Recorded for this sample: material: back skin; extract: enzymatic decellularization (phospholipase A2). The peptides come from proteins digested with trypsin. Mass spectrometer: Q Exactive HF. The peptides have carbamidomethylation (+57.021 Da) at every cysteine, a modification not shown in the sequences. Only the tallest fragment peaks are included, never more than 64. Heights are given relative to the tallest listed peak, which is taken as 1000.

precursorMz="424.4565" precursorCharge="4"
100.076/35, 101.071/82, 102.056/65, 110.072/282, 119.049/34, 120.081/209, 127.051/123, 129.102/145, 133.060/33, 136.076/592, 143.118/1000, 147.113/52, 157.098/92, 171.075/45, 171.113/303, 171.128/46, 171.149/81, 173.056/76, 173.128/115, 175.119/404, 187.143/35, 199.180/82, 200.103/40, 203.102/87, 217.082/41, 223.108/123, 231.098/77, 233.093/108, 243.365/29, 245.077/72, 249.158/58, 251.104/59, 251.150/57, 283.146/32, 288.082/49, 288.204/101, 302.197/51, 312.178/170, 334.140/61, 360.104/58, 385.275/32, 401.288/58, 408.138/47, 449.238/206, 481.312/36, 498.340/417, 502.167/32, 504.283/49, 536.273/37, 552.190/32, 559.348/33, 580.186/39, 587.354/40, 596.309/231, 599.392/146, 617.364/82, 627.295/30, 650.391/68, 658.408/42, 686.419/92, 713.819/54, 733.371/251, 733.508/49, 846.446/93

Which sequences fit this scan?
{"AVVGDDEYLHFHHR": "99%"}

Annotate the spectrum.
102.056 -> imm(E); 110.072 -> imm(H); 120.081 -> imm(F); 129.102 -> internal VG-CO; 136.076 -> imm(Y); 143.118 -> a2; 157.098 -> internal VG; 171.113 -> b2; 173.056 -> internal GD; 175.119 -> y1; 217.082 -> internal DE-CO; 245.077 -> internal DE; 251.150 -> internal LH; 288.082 -> internal GDD; 312.178 -> y2; 360.104 -> internal DDE; 408.138 -> internal DEY; 449.238 -> y3; 596.309 -> y4; 627.295 -> y9(2+); 733.371 -> y5; 846.446 -> y6
Probable co-eluting peptide: YSTPLIR (2+), giving 251.104 -> b2; 288.204 -> y2; 401.288 -> y3; 498.340 -> y4; 599.392 -> y5; 686.419 -> y6